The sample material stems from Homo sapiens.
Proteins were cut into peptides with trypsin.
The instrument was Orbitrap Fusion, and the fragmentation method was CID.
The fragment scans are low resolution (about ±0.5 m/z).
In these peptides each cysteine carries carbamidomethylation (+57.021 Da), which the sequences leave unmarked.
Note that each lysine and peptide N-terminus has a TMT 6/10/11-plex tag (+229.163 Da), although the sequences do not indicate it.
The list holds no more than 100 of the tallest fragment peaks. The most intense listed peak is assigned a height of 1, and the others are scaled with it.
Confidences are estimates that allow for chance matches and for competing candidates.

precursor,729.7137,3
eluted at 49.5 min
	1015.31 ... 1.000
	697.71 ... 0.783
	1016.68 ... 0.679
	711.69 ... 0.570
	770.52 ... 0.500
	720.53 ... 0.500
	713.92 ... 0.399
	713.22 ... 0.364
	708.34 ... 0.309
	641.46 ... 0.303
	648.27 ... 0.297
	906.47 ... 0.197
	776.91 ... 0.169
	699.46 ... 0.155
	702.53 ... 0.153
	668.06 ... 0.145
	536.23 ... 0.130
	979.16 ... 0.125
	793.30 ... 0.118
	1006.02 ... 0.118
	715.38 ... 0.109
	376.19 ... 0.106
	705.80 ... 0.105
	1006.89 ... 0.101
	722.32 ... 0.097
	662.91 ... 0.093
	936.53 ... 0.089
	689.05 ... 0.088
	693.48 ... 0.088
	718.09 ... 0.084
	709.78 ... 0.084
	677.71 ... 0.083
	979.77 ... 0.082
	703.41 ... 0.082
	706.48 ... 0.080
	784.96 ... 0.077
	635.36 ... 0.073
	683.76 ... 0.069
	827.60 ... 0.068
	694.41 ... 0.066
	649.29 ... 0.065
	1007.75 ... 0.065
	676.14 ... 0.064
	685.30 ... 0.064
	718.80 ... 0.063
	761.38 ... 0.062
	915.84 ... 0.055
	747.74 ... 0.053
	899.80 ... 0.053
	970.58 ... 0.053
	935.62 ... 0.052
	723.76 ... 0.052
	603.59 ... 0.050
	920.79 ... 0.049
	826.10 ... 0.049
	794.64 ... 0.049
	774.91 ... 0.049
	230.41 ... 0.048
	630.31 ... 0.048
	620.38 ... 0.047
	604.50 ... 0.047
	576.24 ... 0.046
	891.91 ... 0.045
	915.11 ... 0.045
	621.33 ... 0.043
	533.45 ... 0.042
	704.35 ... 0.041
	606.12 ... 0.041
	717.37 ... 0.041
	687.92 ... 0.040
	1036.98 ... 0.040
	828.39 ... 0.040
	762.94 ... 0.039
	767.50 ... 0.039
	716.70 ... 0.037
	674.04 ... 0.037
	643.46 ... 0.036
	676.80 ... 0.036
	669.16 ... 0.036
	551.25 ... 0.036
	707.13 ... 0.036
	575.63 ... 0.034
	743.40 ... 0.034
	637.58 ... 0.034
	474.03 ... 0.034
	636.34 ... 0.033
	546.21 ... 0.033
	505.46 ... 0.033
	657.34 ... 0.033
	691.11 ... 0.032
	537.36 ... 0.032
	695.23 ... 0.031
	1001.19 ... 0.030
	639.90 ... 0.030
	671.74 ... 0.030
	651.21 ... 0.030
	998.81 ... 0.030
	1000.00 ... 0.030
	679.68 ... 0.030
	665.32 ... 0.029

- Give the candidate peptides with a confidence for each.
  * SSEDEEMKASVCK 0.99

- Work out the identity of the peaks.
  376.19  y1+
536.23  y2+
635.36  y3+
722.32  y4+
793.30  y5+
641.46  y7++
705.80  y8++
770.52  y9++
648.27  b4+
697.71  b8++
776.91  b10++
906.47  b12++
537.36  y2+ 13C
636.34  y3+ 13C
649.29  b4+ 13C

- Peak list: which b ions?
  b4, b8, b10 and b12.

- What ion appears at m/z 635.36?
  Identity of m/z 635.36: y3+ - the last 3 residues (VCK), charge 1+.

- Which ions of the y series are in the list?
  y1, y2, y3, y4, y5, y7, y8 and y9.

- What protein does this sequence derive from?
  Zinc finger protein Rlf (RLF, Q13129), residues 384 to 396.